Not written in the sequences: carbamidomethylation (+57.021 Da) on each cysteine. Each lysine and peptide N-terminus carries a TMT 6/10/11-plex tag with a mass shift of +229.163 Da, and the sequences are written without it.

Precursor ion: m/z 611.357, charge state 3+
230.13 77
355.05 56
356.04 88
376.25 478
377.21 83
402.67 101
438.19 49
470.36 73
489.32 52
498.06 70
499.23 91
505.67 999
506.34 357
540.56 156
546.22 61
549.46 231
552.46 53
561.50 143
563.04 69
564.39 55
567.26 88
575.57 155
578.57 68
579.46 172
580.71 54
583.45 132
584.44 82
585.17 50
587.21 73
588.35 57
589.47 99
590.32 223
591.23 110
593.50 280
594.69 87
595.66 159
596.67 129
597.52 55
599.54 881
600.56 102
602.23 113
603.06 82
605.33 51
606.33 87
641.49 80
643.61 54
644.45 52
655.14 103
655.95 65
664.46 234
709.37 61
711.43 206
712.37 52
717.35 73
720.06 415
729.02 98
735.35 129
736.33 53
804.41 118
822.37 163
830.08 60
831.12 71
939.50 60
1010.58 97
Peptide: LVGIVGGNASETEK
Estimated confidence: 0.99
Lower-ranked matches: none
PTMs: only the fixed ones
Monoisotopic mass: 1831.0457 Da
Cleavages seen: 8 of 13
Taxon: Mus musculus
Observed mass: 1831.049 Da
Interpreted peaks:
376.25  y(1)
377.21  y(1) isotope
470.36  b(8)++
499.23  b(3)
505.67  b(9)++
549.46  b(10)++
561.50  y(9)++
606.33  y(3)
664.46  b(12)++
711.43  b(5)
712.37  b(5) isotope
717.35  y(4)-H2O
720.06  b(13)-H2O++
729.02  b(13)++
735.35  y(4)
804.41  y(5)-H2O
822.37  y(5)
939.50  b(8)
1010.58  b(9)

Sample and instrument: The sample is from Mus musculus. Digestion protease: trypsin. Precursors were fragmented using CID; instrument: Orbitrap Fusion Lumos. Low-resolution MS/MS; allow 0.5 m/z on fragment masses.